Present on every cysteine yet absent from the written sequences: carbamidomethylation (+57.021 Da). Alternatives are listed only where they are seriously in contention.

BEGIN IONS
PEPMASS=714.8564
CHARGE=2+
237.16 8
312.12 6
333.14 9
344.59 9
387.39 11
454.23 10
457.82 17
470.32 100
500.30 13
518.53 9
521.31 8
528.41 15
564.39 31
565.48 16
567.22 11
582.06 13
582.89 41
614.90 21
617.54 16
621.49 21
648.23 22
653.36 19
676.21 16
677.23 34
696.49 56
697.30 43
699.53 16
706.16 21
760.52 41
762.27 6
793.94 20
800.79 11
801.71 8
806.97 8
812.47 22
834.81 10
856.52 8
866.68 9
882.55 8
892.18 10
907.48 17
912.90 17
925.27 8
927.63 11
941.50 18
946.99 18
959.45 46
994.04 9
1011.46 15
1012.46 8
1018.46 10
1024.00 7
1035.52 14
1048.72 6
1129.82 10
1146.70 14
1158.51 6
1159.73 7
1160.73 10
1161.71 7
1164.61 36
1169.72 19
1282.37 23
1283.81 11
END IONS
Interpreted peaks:
470.32 → y4
617.54 → y5 +F
760.52 → y6 +E(me)
907.48 → y7 +M(ox)
454.23 → y7²⁺
1035.52 → y8 +Q
518.53 → y8²⁺
1164.61 → y9 +E
582.89 → y9²⁺
812.47 → b6
959.45 → b7 +F
941.50 → b7-H2O
237.16 → a2
706.16 → p-H2O²⁺
Match: TYEQM(ox)E(me)FPLLK, probability 90%
PTMs: oxidation on M5 and methylation on E6 | Molecular formula: C66H101N13O20S | Theoretical neutral mass: 1427.7007 Da | Mass error: -1.7 ppm | Backbone bonds with an ion: 6 of 10 | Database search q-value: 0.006 | Organism: Homo sapiens | Neutral mass: 1427.698 Da

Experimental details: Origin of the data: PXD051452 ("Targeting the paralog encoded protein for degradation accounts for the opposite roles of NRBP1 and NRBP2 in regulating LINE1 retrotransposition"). The specimen is from Homo sapiens. Sample details: strain: MCF-7; material: cells; extract: immunoprecipitate, in-gel trypsin digest. Digestion was done with trypsin. The fragment scans are low resolution (about ±0.5 m/z).